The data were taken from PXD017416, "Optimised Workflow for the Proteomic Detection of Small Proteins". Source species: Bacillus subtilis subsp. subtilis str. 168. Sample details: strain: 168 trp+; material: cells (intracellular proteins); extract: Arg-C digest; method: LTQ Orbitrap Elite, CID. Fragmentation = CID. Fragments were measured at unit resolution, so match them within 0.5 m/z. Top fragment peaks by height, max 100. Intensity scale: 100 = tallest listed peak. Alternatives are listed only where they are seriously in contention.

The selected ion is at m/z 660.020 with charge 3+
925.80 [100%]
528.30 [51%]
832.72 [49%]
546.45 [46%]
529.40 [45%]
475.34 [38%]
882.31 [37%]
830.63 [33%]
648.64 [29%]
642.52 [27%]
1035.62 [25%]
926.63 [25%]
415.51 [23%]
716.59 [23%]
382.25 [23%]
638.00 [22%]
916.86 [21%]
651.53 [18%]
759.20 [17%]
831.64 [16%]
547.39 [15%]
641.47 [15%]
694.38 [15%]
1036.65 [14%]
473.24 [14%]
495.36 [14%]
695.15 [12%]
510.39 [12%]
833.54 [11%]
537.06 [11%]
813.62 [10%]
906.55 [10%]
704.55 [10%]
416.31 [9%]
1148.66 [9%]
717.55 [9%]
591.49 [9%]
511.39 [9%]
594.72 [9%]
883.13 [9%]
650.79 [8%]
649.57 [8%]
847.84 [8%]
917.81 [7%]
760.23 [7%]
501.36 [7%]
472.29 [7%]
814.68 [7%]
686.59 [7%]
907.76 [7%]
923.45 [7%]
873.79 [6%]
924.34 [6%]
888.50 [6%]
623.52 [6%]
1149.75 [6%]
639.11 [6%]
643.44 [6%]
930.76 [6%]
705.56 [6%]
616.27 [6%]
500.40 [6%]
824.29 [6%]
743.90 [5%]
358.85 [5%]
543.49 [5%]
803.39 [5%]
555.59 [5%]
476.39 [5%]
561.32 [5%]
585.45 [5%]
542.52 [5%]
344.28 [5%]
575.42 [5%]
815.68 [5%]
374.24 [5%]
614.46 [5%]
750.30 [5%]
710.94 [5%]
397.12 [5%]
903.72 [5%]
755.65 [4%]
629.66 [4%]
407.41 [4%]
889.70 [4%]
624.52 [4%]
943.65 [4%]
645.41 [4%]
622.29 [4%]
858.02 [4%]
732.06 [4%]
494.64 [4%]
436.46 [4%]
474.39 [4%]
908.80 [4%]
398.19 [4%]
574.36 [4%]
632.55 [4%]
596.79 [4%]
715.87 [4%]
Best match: KSVFEISDEINGLATKAR
Estimated confidence: 99%
PTMs: none
Elemental formula: C86H144N24O29
Monoisotopic mass: 1977.0531 Da
Intensity explained: 50%
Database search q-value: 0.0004
Protein: Dihydrolipoyllysine-residue acetyltransferase component of pyruvate dehydrogenase complex (pdhC, P21883)
Protein positions: 327-344
Organism: Bacillus subtilis
Neutral mass: 1977.038 Da
Residues whose order the peaks leave open: G12-L13, T15-R18
Fragment ions: y17²⁺ at 925.80, y15²⁺ at 832.72, y5 at 546.45, y4 at 475.34, y16²⁺ at 882.31, y8 at 830.63, y6-NH3 at 642.52, b9 at 1035.62, y7 at 716.59, y12²⁺ at 638.00, b12-H2O²⁺ at 651.53, y14²⁺ at 759.20, y8 iso1 at 831.64, y5 iso1 at 547.39, y6-H2O at 641.47, y13²⁺ at 694.38, b9 iso1 at 1036.65, y10²⁺ at 537.06, b8 at 906.55, b6 at 704.55, b10 at 1148.66, y7 iso1 at 717.55, b5 at 591.49, y11²⁺ at 594.72, b8-H2O at 888.50, b10 iso1 at 1149.75, y6-NH3 iso1 at 643.44, y4 iso1 at 476.39, y9 at 943.65